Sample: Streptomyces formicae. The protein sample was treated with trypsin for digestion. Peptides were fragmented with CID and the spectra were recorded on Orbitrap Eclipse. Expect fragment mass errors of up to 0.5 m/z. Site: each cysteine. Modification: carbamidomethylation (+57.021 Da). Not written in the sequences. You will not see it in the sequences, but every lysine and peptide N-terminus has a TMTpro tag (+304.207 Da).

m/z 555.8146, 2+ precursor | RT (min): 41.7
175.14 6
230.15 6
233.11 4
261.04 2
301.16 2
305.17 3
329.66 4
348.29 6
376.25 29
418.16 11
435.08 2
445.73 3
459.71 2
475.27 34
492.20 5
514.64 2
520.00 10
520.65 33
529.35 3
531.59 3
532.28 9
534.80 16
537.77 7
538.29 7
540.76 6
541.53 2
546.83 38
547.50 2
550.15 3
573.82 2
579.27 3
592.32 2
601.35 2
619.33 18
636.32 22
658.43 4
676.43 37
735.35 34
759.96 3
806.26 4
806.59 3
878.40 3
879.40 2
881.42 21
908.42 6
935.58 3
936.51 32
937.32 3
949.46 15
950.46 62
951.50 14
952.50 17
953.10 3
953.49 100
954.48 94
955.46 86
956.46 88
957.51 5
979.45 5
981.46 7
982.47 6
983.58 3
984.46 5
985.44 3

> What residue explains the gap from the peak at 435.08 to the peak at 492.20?
Difference 57.12, in line with glycine (G) (residue mass 57.02).

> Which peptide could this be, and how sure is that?
AVGSGPYR
Conf.: high, 99%
Next best: -

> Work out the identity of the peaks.
546.83 → precursor-H2O++
676.43 → b5
735.35 → y7
475.27 → b2
936.51 → b7
376.25 → b1
636.32 → y6
619.33 → b4
418.16 → y3-NH3
532.28 → b3
348.29 → a1
175.14 → y1
492.20 → y4
658.43 → b5-H2O
579.27 → y5
937.32 → b7 iso1
601.35 → b4-H2O
435.08 → y3

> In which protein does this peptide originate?
ABC-type dipeptide transport system, periplasmic component (KY5_2634, A0A291Q7R3), residues 217 to 224.

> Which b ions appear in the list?
b1, b2, b3, b4, b5 and b7.